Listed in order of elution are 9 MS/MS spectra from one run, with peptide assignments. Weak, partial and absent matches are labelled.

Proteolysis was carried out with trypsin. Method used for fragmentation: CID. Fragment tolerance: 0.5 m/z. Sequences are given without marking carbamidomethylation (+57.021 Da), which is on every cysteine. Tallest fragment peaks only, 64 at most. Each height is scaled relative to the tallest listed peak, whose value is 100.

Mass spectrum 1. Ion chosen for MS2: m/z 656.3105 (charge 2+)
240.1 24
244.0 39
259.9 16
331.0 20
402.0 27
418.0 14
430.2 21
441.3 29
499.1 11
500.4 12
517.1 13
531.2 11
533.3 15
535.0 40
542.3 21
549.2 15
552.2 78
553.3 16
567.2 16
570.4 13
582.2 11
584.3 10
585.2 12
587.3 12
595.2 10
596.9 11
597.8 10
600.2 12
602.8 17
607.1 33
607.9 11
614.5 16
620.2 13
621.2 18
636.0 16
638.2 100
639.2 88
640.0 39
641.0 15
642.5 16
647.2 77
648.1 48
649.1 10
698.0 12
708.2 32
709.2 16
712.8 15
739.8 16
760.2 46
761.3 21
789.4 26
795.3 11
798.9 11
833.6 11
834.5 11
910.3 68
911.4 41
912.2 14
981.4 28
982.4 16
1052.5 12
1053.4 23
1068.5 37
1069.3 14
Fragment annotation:
| m/z | ion |
|---|---|
| 244.0 | y2+ +PQ |
| 552.2 | y5+ +PPN |
| 708.2 | y6+ +R |
| 795.3 | y7+ +S |
| 910.3 | y8+ +N(deam) |
| 981.4 | y9+ +A |
| 1052.5 | y10+ +A |
| 607.1 | y11++ +C |
| 259.9 | b2+ +VC |
| 331.0 | b3+ +A |
| 402.0 | b4+ +A |
| 517.1 | b5+ +N(deam) |
| 760.2 | b7+ +SR |
| 1068.5 | b10+ +PPN |
| 499.1 | b5-H2O+ |
| 647.2 | precursor-H2O++ |
| 553.3 | y5+ isotope |
| 709.2 | y6+ isotope |
| 761.3 | b7+ isotope |
| 911.4 | y8+ isotope |
| 982.4 | y9+ isotope |
| 1069.3 | b10+ isotope |
Top candidate: VCAAN(deam)SRPPNPQ
Confidence: 99%
Not ruled out: none
Modifications: deamidation on N5; Calculated mass: 1310.6037 Da; Matched intensity: 44%; Bonds covered: 8 of 11

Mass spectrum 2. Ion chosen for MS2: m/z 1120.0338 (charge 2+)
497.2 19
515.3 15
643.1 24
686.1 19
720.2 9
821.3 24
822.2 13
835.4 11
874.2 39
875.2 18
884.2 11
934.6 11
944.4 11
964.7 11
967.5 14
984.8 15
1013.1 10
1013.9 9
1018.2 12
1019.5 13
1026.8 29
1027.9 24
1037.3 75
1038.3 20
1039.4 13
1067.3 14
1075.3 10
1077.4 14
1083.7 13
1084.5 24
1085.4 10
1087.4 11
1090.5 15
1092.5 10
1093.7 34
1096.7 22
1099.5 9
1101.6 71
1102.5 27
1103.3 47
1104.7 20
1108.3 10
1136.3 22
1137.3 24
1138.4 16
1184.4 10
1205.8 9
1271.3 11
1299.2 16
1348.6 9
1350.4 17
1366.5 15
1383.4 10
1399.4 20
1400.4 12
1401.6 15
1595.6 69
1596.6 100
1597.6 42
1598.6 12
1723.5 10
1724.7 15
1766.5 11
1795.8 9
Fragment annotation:
| m/z | ion |
|---|---|
| 720.2 | y5+ |
| 1108.3 | y9+ |
| 1271.3 | y10+ +Y |
| 1399.4 | y11+ +Q |
| 1595.6 | y13+ +PV |
| 1723.5 | y14+ +Q |
| 515.3 | b5+ |
| 643.1 | b6+ +Q |
| 967.5 | b9+ +PVQ |
| 497.2 | b5-H2O+ |
| 821.3 | y6+ or b8-H2O+ |
| 1400.4 | y11+ isotope |
Top candidate: SVQEAQPVQYSSLTEEEWK isolated at M+1
Confidence: 99%
Not ruled out: none
Modifications: none; Calculated mass: 2237.0488 Da; Matched intensity: 18%; Bonds covered: 6 of 18

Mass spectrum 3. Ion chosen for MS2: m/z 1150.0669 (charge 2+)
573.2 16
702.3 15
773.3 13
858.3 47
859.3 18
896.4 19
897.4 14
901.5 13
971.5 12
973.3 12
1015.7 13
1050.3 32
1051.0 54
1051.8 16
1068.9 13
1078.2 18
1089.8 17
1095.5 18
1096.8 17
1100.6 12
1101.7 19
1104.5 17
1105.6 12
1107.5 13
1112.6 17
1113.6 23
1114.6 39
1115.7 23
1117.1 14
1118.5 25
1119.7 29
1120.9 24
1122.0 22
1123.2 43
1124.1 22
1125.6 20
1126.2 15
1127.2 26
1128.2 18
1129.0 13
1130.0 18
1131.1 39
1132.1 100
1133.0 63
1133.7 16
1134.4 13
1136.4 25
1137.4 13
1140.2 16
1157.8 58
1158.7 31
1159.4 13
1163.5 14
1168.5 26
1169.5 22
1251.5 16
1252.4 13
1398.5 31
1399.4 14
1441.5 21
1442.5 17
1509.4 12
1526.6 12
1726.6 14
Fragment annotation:
| m/z | ion |
|---|---|
| 573.2 | y5+ |
| 858.3 | y8+ +GLD |
| 973.3 | y9+ +D |
| 1136.4 | y10+ +Y |
| 1251.5 | y11+ +D |
| 1398.5 | y12+ +F |
| 1526.6 | y13+ +Q |
| 1050.3 | y18++ |
| 1114.6 | y19++ +K |
| 773.3 | b7+ |
| 901.5 | b8+ +Q |
| 1163.5 | b10+ +FD |
| 1441.5 | b12+ +YD |
| 1726.6 | b15+ +GLD |
| 1118.5 | y10-H2O+ |
| 859.3 | y8+ isotope |
| 1137.4 | y10+ isotope |
| 1252.4 | y11+ isotope |
| 1399.4 | y12+ isotope |
| 1442.5 | b12+ isotope |
Top candidate: AKPAEYLQFDYDGLDQNLAK
Confidence: 90%
Not ruled out: none
Modifications: none; Calculated mass: 2298.1168 Da; Matched intensity: 28%; Bonds covered: 9 of 19

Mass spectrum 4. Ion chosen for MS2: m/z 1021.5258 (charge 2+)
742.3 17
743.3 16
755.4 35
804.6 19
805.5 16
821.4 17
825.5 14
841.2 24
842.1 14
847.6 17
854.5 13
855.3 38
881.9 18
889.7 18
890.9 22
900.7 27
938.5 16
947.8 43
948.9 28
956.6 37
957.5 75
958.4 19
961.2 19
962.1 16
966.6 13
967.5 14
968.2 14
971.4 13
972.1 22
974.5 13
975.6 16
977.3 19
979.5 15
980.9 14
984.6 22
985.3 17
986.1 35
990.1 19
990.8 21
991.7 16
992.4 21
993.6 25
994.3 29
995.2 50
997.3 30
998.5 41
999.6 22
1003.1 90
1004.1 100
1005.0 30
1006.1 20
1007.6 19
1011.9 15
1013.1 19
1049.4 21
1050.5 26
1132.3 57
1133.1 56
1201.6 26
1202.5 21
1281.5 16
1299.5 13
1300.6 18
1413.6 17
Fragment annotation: none made
Top candidate: unidentified

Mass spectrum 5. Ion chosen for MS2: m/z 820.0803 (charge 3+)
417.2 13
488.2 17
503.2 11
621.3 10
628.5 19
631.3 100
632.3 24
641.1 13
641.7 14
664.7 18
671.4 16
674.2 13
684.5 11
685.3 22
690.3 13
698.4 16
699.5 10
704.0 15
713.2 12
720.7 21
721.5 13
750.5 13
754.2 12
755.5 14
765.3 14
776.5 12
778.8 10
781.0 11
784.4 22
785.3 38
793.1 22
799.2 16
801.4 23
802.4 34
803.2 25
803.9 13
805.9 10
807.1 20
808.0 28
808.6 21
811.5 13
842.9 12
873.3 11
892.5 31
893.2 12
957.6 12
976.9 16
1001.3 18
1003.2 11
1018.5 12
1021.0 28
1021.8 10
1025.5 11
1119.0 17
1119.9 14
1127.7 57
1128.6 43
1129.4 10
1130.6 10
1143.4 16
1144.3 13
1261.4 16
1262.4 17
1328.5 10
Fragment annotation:
| m/z | ion |
|---|---|
| 417.2 | y4+ |
| 488.2 | y5+ +A |
| 674.2 | y6+ +W |
| 1018.5 | y9+ +ENT |
| 873.3 | y15++ |
| 628.5 | b11++ |
| 785.3 | b14++ +LAE |
| 892.5 | b16++ +NT |
| 1021.0 | b18++ +WA |
| 1127.7 | b20++ +NV |
| 720.7 | b13++ or y19+++ |
Top candidate: VVVGEDLREEELAENTWANVGK isolated at M+1
Confidence: 80%
Not ruled out: none

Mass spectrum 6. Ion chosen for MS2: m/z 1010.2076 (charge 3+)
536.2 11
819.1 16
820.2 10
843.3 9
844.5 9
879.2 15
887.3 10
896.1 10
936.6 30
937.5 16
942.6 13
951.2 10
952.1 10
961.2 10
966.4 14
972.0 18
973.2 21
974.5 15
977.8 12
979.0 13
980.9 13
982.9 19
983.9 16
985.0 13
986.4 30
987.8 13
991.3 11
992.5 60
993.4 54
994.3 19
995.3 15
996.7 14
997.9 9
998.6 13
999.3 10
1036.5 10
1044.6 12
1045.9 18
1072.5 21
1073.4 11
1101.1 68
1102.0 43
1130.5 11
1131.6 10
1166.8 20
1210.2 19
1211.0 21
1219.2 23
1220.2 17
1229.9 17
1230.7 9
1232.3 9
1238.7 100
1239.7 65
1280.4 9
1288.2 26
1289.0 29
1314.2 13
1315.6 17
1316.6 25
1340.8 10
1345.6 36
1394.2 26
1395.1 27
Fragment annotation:
| m/z | ion |
|---|---|
| 936.6 | y17++ |
| 1072.5 | y20++ +GTN |
| 1101.1 | y21++ +G |
| 1166.8 | y22++ +M |
| 1210.2 | y23++ +S |
| 1238.7 | y24++ +G |
| 1288.2 | y25++ +V |
| 1394.2 | y27++ +VL |
| 942.6 | b10+ |
| 951.2 | b19++ |
Top candidate: QIVLVGSMGGTNPNHPLNALGN(deam)GNILIWK
Confidence: 50%
Not ruled out: QIVLVGSMGGTNPNHPLN(deam)ALGNGNILIWK - 20%; QIVLVGSMGGTNPNHPLNALGNGN(deam)ILIWK - 15%; QIVLVGSMGGTNPN(deam)HPLNALGNGNILIWK - 10%

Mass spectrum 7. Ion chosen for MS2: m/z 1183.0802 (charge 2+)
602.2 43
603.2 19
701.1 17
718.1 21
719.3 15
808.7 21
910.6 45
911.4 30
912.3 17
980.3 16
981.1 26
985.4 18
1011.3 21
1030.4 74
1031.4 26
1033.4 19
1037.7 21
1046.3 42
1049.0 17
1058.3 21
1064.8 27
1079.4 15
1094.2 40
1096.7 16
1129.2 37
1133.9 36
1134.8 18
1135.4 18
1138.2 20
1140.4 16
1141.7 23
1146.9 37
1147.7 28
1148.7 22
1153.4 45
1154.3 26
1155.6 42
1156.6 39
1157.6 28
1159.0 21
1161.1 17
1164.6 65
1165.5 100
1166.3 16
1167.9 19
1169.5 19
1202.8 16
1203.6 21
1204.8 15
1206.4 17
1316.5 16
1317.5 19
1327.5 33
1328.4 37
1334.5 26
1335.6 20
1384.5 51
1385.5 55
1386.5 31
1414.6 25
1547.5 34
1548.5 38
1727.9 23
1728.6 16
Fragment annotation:
| m/z | ion |
|---|---|
| 602.2 | y5+ |
| 701.1 | y6+ +V |
| 1030.4 | y9+ +PTM |
| 1327.5 | y12+ +PSL |
| 1384.5 | y13+ +G |
| 1547.5 | y14+ +Y |
| 718.1 | b7+ |
| 980.3 | b9+ +VY |
| 1334.5 | b13+ |
| 1316.5 | b13-H2O+ |
| 1031.4 | y9+ isotope |
| 1335.6 | b13+ isotope |
| 1385.5 | y13+ isotope |
| 1548.5 | y14+ isotope |
Top candidate: VGIFDADVYGPSLPTMVNPESR isolated at M+1
Confidence: 45%
Not ruled out: VGIFDADVYGPSLPTMVSPENR isolated at M+1 - 40%

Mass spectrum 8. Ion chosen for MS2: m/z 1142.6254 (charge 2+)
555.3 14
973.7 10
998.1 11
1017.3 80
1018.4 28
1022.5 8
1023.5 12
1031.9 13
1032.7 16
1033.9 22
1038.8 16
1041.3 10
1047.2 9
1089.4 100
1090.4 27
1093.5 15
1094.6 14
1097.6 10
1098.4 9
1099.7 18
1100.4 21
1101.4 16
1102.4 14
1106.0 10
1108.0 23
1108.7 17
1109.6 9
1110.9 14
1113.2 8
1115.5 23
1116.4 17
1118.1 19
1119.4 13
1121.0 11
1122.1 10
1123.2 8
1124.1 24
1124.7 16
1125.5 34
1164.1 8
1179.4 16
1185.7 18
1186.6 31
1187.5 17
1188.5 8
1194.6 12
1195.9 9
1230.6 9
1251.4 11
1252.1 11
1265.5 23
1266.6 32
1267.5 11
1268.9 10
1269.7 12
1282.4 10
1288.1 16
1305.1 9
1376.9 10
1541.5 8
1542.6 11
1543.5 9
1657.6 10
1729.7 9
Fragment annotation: none made
Top candidate: no peptide assigned

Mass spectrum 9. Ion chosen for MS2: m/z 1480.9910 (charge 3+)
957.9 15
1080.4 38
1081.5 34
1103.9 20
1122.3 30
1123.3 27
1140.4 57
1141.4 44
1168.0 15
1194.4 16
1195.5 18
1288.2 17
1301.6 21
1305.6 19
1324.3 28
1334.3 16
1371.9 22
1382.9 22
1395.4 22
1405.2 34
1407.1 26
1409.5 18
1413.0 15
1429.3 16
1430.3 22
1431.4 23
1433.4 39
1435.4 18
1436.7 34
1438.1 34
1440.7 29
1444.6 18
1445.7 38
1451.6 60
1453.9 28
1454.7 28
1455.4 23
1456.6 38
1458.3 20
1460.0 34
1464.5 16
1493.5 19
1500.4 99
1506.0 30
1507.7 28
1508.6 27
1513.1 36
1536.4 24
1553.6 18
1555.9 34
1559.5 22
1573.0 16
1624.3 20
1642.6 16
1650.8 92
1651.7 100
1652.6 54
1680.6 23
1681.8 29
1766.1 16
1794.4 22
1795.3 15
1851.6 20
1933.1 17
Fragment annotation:
| m/z | ion |
|---|---|
| 1080.4 | y9+ |
| 1194.4 | y10+ +N |
| 1454.7 | y12+ +ME |
| 1553.6 | y13+ +V |
| 1681.8 | y14+ +Q |
| 1407.1 | y23++ |
| 1650.8 | y27++ |
| 1140.4 | b11+ |
| 1444.6 | b25++ |
| 1559.5 | b27++ +VM |
| 1305.6 | y11-H2O+ |
| 1435.4 | b25-H2O++ |
| 1141.4 | b11+ isotope |
Top candidate: TFHGAPAEESIPQFDTQQ(deam)YYSTMQQVMENPQFMAMAER isolated at M+1
Confidence: 15%
Not ruled out: TFHGAPAEESIPQFDTQ(deam)QYYSTMQQVMENPQFMAMAER isolated at M+1 - 15%; TFHGAPAEESIPQFDTQQYYSTMQ(deam)QVMENPQFMAMAER isolated at M+1 - 15%; TFHGAPAEESIPQFDTQQYYSTMQQVMENPQFMAMAER isolated at M+2 - 5%